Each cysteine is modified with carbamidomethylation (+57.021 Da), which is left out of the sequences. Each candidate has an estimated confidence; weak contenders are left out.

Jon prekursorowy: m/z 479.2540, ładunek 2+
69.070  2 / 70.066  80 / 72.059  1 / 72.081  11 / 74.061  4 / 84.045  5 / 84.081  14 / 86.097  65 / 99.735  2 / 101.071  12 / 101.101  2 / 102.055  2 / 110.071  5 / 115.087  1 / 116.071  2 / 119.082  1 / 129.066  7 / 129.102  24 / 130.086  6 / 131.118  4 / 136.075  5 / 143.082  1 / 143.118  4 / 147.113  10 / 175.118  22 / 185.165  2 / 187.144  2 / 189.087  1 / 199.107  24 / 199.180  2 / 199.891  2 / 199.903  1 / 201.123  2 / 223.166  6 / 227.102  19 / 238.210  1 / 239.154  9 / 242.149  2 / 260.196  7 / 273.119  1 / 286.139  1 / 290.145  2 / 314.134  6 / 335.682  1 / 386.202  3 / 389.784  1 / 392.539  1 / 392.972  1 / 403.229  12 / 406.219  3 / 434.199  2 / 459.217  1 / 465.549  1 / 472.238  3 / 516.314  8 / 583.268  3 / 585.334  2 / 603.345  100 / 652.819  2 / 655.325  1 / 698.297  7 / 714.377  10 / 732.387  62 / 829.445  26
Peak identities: 175.118 y1 +R | 290.145 y2 +D | 403.229 y3 +L | 516.314 y4 +I | 603.345 y5 +S | 732.387 y6 +E | 829.445 y7 +P | 129.066 b2 +GA | 273.119 y2-NH3 | 386.202 y3-NH3 | 585.334 y5-H2O | 714.377 y6-H2O | 406.219 y7-H2O++ | 101.071 a2 | 199.107 internal PE-CO | 201.123 internal SI | 227.102 internal PE | 314.134 internal PES | 655.325 internal PESILD | 70.066 Imm-P | 84.045 Imm-E-H2O | 86.097 Imm-L/I | 102.055 Imm-E
Top candidate: GAPESILDR, probability 99%
Molecular formula: C40H68N12O15

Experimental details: Sample organism: Schistosoma mansoni. The sample: material: esophageal fragment of adult worm; time: adult, 45 days after mouse infection. Digestion was done with trypsin. Run on Q Exactive HF.